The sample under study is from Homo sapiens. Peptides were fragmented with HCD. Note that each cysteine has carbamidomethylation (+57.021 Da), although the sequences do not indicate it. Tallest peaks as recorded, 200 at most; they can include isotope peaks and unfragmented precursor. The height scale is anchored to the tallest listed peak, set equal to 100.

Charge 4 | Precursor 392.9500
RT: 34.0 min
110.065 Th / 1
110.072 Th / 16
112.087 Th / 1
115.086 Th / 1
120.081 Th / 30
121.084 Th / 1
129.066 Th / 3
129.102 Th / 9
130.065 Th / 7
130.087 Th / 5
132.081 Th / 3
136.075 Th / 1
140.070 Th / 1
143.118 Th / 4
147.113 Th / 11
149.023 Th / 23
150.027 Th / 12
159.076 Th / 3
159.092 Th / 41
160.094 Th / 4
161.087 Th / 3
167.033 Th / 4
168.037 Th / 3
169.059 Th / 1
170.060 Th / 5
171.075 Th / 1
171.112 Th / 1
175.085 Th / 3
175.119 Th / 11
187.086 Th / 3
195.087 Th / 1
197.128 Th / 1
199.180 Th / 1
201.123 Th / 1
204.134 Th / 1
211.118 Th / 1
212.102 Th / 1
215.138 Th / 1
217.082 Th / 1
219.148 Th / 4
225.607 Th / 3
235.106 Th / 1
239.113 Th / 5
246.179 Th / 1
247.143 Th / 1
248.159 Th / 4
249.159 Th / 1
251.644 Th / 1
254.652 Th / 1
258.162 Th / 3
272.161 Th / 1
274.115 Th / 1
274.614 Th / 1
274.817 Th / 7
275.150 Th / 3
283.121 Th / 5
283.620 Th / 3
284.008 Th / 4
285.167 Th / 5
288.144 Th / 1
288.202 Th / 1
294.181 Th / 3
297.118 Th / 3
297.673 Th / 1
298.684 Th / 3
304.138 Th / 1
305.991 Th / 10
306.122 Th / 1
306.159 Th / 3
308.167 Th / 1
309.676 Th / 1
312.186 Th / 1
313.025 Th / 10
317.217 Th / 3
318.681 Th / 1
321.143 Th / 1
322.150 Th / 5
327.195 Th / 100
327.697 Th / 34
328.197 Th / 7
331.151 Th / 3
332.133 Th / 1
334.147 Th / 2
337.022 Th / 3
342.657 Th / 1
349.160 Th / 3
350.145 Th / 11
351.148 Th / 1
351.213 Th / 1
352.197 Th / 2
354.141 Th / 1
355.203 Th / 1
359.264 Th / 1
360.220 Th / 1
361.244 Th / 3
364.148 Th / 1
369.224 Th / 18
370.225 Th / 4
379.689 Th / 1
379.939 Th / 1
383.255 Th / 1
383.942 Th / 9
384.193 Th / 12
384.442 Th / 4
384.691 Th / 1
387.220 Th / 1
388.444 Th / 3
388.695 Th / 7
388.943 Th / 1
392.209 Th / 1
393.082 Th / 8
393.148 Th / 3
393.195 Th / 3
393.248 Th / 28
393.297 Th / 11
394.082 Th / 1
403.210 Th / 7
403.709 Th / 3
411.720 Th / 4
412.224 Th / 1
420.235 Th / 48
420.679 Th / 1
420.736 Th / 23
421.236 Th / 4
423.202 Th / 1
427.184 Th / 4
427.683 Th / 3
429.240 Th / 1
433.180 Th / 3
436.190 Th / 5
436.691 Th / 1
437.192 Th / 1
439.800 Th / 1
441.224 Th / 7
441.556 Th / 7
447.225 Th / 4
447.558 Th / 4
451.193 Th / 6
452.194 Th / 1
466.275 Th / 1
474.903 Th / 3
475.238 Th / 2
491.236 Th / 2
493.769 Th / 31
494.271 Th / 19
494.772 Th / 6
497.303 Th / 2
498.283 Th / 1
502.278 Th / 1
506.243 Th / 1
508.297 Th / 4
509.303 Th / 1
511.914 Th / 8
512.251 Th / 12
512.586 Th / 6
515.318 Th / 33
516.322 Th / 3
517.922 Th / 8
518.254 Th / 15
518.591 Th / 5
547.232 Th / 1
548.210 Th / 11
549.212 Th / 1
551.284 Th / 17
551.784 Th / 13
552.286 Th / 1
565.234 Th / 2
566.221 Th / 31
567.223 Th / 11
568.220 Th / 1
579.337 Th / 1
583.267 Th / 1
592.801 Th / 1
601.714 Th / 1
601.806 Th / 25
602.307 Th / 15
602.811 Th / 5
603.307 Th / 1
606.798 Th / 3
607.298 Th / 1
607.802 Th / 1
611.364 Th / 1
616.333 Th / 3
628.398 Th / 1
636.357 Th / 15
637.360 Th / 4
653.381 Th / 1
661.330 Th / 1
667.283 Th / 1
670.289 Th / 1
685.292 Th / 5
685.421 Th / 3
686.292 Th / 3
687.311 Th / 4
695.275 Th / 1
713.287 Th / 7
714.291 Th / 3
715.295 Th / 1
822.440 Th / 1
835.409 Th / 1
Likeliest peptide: QTHTDFWGARPPR
Confidence: 0.99
PTMs: none
Theoretical neutral mass: 1567.7644 Da
Mass error: +4.1 ppm
Matched intensity: 57%
Backbone bonds with an ion: 9 of 12
Organism: Homo sapiens
Neutral mass: 1567.771 Da
Peak annotations:
110.07: imm. H
112.09: imm. R-NH3
120.08: imm. F
121.08: imm. F iso1
129.07: int GA
159.09: imm. W
160.09: imm. W iso1
175.09: b3-H2O++
175.12: y1+
211.12: int TH-CO
212.10: b2-H2O+
217.08: int TD
225.61: b4-H2O++
239.11: int TH
254.65: y4-NH3++
283.12: b5-H2O++
285.17: int GAR
298.68: y5++
318.68: y6-NH3++
327.20: y6++
327.70: y6++ iso1
328.20: y6++ iso2
349.16: b3-H2O+
350.15: b3-NH3+
351.15: b3-NH3+ iso1
351.21: y3-H2O+
352.20: y3-NH3+
354.14: int HTD
364.15: int TDF
369.22: y3+
370.23: y3+ iso1
388.44: precursor-H2O++++
388.70: precursor-NH3++++
388.94: precursor-NH3++++ iso1
411.72: y7-NH3++
412.22: y7-NH3++ iso1
420.24: y7++
420.74: y7++ iso1
421.24: y7++ iso2
447.23: y11+++
447.56: y11+++ iso1
451.19: b4-NH3+
452.19: b4-NH3+ iso1
493.77: y8++
494.27: y8++ iso1
494.77: y8++ iso2
508.30: y4-NH3+
509.30: y4-NH3+ iso1
551.28: y9++
551.78: y9++ iso1
552.29: y9++ iso2
565.23: b5-H2O+
566.22: b5-NH3+
567.22: b5-NH3+ iso1
579.34: y5-NH3+
592.80: y10-H2O++
601.81: y10++
602.31: y10++ iso1
602.81: y10++ iso2
603.31: y10++ iso3
636.36: y6-NH3+
637.36: y6-NH3+ iso1
653.38: y6+
661.33: y11-H2O++
713.29: b6-NH3+
714.29: b6-NH3+ iso1
715.30: b6-NH3+ iso2
822.44: y7-NH3+